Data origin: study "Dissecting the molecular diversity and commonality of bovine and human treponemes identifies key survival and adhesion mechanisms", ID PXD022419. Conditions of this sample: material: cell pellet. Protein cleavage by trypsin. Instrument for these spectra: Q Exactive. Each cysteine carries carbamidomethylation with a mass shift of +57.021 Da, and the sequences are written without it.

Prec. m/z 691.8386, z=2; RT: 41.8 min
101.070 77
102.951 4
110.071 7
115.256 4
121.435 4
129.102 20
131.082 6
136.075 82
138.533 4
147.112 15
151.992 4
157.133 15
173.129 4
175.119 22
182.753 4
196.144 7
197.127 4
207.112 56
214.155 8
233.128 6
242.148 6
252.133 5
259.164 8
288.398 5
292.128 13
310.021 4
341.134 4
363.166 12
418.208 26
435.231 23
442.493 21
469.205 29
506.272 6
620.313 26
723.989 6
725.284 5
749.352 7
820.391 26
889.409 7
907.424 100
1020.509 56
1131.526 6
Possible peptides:
- AYQLSAENAPYR - 99%
Modifications: none | Chemical formula: C61H91N17O20 | Bond coverage: 8 of 11 | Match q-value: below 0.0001 | Order not fixed by the main ion series: A1-Q3, P10-Y11
Explained peaks: 907.42 y8; 136.08 imm(Y); 101.07 imm(Q); 207.11 a2; 1020.51 y9; 418.21 y3-NH3; 620.31 y5; 820.39 y7; 435.23 y3; 175.12 y1; 292.13 YQ internal; 363.17 b3; 214.16 QL-CO internal; 749.35 y6; 889.41 y8-H2O; 506.27 y4; 242.15 QL internal